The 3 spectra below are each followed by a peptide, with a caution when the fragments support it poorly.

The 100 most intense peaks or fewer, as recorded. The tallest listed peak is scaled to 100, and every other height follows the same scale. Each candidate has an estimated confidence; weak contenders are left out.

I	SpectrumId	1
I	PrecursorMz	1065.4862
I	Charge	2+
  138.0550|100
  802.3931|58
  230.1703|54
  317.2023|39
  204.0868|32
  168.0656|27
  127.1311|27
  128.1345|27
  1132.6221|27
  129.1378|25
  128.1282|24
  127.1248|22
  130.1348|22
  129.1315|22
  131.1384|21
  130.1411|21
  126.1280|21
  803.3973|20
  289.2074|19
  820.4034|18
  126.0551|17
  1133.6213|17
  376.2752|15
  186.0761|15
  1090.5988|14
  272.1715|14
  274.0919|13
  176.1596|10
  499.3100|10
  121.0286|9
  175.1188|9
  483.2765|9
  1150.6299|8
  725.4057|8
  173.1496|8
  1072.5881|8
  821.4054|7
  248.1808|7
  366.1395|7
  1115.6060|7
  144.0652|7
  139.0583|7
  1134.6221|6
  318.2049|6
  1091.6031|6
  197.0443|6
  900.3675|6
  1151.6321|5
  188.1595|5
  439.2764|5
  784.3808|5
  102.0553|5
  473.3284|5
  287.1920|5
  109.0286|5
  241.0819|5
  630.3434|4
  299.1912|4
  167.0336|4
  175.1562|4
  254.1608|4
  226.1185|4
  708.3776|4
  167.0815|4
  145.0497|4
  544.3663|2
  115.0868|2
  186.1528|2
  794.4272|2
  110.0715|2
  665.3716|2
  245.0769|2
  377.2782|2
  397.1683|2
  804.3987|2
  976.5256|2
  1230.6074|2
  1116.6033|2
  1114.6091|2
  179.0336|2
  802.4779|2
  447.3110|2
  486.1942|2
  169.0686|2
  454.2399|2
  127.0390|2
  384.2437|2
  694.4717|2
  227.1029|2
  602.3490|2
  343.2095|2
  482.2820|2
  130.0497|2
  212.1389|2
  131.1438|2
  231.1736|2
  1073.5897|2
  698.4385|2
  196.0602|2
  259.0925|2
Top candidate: [+229.1629]-SPS[+79.9663]FGDPQLS[+79.9663]PEARPR 0.65 / [+229.1629]-S[+79.9663]PSFGDPQLS[+79.9663]PEARPR 0.35
Localization is not certain.
Precursor neutral mass: 2128.958 Da
Peak labels (top candidate):
102.06: imm. E
126.13: reporter
127.12: reporter
127.13: reporter
128.13: reporter
128.13: reporter
129.13: reporter
129.14: reporter
130.13: reporter
130.14: reporter
131.14: reporter
131.14: reporter
175.12: y1
230.17: cleaved tag
231.17: cleaved tag iso1
254.16: y2-H2O
272.17: y2
289.21: a1
317.20: b1
318.20: b1 iso1
454.24: int PEAR
482.28: y4-NH3
483.28: b3-H3PO4
499.31: y4
630.34: b4-H3PO4
708.38: y6-NH3
725.41: y6
794.43: y7-H3PO4
802.39: b6-H3PO4
803.40: b6-H3PO4 iso1
804.40: b6-H3PO4 iso2
900.37: b6
1132.62: y10-H3PO4
1133.62: y10-H3PO4 iso1
1134.62: y10-H3PO4 iso2
1230.61: y10

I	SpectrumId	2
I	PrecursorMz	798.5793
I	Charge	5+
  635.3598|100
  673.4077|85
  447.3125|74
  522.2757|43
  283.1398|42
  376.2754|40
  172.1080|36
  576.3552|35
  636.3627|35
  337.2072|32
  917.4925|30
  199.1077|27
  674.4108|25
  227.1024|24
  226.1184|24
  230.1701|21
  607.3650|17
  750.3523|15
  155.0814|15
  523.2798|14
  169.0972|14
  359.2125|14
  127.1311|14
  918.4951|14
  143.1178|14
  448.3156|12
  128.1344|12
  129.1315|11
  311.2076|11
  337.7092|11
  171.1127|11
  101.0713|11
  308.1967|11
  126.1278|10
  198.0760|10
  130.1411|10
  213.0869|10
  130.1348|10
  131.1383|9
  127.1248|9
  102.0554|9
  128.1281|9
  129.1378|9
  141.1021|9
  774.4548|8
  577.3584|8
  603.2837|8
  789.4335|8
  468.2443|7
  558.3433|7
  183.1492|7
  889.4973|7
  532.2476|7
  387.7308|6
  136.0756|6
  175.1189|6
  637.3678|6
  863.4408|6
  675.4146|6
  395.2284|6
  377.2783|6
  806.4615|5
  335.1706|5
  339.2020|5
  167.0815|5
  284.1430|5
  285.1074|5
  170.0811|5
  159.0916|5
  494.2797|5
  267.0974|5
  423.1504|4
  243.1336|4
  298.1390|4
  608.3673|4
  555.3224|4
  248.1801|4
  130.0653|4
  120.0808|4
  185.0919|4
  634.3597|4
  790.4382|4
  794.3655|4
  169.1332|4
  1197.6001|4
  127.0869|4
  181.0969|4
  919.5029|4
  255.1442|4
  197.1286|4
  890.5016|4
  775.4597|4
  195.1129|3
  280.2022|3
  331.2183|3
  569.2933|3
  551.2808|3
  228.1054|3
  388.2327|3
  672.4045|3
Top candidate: none found
Precursor neutral mass: 3987.860 Da

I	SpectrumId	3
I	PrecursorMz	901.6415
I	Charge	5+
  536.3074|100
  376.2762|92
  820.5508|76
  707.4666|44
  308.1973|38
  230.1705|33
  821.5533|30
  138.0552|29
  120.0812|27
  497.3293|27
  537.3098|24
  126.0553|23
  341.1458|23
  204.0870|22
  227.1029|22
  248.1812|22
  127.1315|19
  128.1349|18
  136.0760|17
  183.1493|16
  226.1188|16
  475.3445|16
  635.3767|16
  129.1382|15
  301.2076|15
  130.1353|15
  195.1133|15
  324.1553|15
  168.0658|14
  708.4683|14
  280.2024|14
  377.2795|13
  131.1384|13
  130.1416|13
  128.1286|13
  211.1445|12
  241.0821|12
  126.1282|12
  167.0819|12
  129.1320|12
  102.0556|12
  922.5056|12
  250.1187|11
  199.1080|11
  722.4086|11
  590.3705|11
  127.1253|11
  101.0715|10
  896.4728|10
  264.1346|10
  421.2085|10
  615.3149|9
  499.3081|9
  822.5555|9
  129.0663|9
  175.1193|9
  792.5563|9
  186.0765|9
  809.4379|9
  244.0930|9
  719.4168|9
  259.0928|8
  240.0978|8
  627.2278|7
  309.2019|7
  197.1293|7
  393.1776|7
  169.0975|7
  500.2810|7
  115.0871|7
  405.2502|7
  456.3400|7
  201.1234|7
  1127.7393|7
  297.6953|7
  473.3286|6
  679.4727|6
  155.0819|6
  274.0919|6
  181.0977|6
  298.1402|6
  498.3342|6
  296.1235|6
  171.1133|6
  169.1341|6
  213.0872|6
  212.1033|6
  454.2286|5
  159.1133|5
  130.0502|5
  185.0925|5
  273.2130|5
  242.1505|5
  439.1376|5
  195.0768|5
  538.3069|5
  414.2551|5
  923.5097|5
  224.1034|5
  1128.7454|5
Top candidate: unknown
Precursor neutral mass: 4503.171 Da

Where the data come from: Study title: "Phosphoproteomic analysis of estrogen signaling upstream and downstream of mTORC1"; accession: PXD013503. Sample from Homo sapiens. For these measurements the instrument was Q Exactive.